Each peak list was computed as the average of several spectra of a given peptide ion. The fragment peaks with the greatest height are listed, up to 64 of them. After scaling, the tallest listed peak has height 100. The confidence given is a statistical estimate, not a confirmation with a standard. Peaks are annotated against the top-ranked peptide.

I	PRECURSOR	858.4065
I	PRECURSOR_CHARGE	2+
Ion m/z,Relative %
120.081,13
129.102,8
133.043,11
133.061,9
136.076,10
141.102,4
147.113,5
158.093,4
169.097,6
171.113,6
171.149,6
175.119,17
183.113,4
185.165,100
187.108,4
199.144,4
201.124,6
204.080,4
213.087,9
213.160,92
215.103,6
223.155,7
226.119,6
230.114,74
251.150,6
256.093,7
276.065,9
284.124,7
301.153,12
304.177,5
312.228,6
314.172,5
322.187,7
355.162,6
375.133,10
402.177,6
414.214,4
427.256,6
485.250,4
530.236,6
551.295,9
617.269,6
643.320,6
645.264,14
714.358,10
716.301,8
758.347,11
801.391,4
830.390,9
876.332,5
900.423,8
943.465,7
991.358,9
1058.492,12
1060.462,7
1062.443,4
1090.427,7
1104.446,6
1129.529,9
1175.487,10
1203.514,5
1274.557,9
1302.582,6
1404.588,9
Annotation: 133.061 (y1), 230.114 (y2), 301.153 (y3), 551.295 (y5), 714.358 (y6), 943.465 (y9), 1058.492 (y10), 1129.529 (y11), 1404.588 (y13), 213.160 (b2), 312.228 (b3), 427.256 (b4), 1302.582 (b12), 213.087 (y2-NH3), 284.124 (y3-NH3), 185.165 (a2), 141.102 (int(AP-CO)), 169.097 (int(AP)), 171.149 (int(VV-CO)), 187.108 (int(VD-CO)), 199.144 (int(VV)), 215.103 (int(VD)), 223.155 (int(HI-CO)), 251.150 (int(HI)), 276.065 (int(DC(cam))), 314.172 (int(VVD)), 322.187 (int(HIA)), 375.133 (int(VDC(cam))), 402.177 (int(TYH)), 414.214 (int(YHI)), 485.250 (int(YHIA)), 133.043 (imm. C(cam)), 136.076 (imm. Y)
Possible peptides:
1. IVVDC(cam)AN(deam)GATYHIAPN [99%]
Modified residues: carbamidomethylation on C5 and deamidation on N7
Molecular formula: C74H114N20O25S
Theoretical neutral mass: 1714.7985 Da
Matched intensity: 68%
Cleavages seen: 12 of 15
From protein: Phosphoglucosamine mutase (glmM, P31120)
Protein positions: 177-192
Organism: Escherichia coli
Residues the ladder does not order: I1-V2, G8-T10

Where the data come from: The specimen is from Escherichia coli. MS/MS fragmentation: HCD.